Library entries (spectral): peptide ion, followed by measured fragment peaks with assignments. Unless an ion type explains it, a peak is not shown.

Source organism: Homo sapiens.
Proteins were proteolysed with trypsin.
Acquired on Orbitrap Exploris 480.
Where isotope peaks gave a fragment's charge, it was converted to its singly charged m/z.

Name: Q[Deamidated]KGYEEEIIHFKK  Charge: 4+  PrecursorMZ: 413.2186
{240.134, 72}[b2-18] {257.197, 12}[y2-18] {275.208, 33}[y2] {280.171, 30}[y4^2] {295.134, 6}[b5-18^2] {297.156, 95}[b3-18] {315.166, 7}[b3] {336.713, 38}[y5^2]
{349.187, 6}[internal KGY] {364.234, 13}[internal IIH] {393.255, 43}[y6^2] {398.219, 22}[internal IHF] {404.265, 6}[y3-18] {422.276, 69}[y3] {448.771, 68}[y7-18^2] {450.236, 9}[a4]
{457.776, 40}[y7^2] {460.219, 100}[b4-18] {478.228, 12}[b4] {513.292, 61}[y8-18^2] {522.298, 33}[y8^2] {541.323, 11}[y4-18] {559.335, 95}[y4] {577.814, 30}[y9-18^2]
{586.821, 6}[y9^2] {589.261, 23}[b5-18] {672.419, 56}[y5] {785.503, 15}[y6]
Conf.: 99%

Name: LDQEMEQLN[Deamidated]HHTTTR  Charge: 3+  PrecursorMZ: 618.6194
{175.119, 57}[y1] {201.123, 34}[a2] {229.118, 59}[b2] {230.113, 9}[internal QE-28] {233.095, 16}[internal EM-28] {240.098, 20}[internal QE-18] {244.093, 35}[internal DQ] {258.109, 33}[internal QE]
{261.091, 17}[internal EM] {275.125, 11}[internal HH] {276.166, 8}[y2] {308.165, 27}[y5^2] {357.176, 32}[b3] {373.136, 32}[internal DQE] {376.694, 79}[y6^2] {377.218, 11}[y3]
{389.149, 29}[internal QEM] {425.202, 10}[y7-18^2] {434.207, 41}[y7^2] {478.262, 56}[y4] {481.746, 15}[y8-18^2] {486.220, 13}[b4] {490.748, 25}[y8^2] {504.176, 8}[internal DQEM]
{518.192, 10}[internal QEME] {545.775, 23}[y9-18^2] {546.266, 34}[y9-17^2] {554.779, 14}[y9^2] {610.293, 37}[y10-18^2] {615.322, 82}[y5] {675.815, 21}[y11-18^2] {676.318, 25}[y11-18^2+i]
{684.820, 56}[y11^2] {740.334, 25}[y12-18^2] {749.342, 35}[y12^2] {752.380, 100}[y6] {804.369, 21}[y13-18^2] {804.860, 39}[y13-17^2] {805.359, 45}[y13-17^2+i] {813.372, 23}[y13^2]
{813.872, 28}[y13^2+i] {856.353, 10}[b7-18] {861.881, 14}[y14-18^2] {862.379, 21}[y14-17^2] {867.408, 100}[y7] {870.884, 36}[y14^2] {980.490, 29}[y8] {1108.548, 10}[y9]
{1219.583, 8}[y10-18] {1237.592, 9}[y10]
Conf.: 99%